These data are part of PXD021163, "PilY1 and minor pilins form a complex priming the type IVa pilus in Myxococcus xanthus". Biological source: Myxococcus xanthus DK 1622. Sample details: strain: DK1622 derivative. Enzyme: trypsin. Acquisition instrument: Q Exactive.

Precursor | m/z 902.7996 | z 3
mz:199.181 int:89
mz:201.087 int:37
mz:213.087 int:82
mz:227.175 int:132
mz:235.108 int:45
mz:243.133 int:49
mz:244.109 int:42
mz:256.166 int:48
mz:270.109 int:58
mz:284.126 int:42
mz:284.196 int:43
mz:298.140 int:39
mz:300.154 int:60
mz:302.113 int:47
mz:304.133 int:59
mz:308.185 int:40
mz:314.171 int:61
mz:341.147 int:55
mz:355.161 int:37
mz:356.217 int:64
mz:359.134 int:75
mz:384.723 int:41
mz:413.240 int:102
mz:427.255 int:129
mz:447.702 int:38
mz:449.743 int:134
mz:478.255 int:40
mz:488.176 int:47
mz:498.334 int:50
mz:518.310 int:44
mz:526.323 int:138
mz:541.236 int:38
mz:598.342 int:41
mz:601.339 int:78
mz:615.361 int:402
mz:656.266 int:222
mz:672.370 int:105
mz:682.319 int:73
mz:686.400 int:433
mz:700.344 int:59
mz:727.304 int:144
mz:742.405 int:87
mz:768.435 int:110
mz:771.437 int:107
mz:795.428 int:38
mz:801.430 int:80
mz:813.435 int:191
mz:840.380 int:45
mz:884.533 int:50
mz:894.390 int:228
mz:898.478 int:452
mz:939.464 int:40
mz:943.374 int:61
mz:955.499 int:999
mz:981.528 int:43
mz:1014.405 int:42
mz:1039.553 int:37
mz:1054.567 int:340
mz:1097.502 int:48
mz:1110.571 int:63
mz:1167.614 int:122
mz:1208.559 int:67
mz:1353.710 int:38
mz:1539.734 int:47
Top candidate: ILEAVTDAPAEGWDALVGPDAPPFVR - 99%
PTMs: none
Calculated monoisotopic mass: 2705.3701 Da
Intensity explained: 74%
Cleavages seen: 17 of 25
Ion assignments:
199.181,a2
201.087,internal-EA
213.087,internal-PD
227.175,b2
243.133,internal-LE
244.109,internal-GW
270.109,internal-GPD
284.126,internal-DAP
284.196,internal-ALV
298.140,internal-PAE
300.154,internal-EAV
302.113,internal-WD
308.185,y5(2+)
314.171,internal-LEA
341.147,internal-GPDA
355.161,internal-DAPA
356.217,b3
359.134,internal-GWD
413.240,internal-LEAV
427.255,b4
449.743,y8(2+)
478.255,y9(2+)
488.176,internal-EGWD
518.310,y4
526.323,b5
615.361,y5
656.266,internal-PAEGWD
686.400,y6
742.405,b7
795.428,b8-18
801.430,y7
813.435,b8
898.478,y8
955.499,y9
981.528,b10
1054.567,y10
1110.571,b11
1353.710,y13
1539.734,b15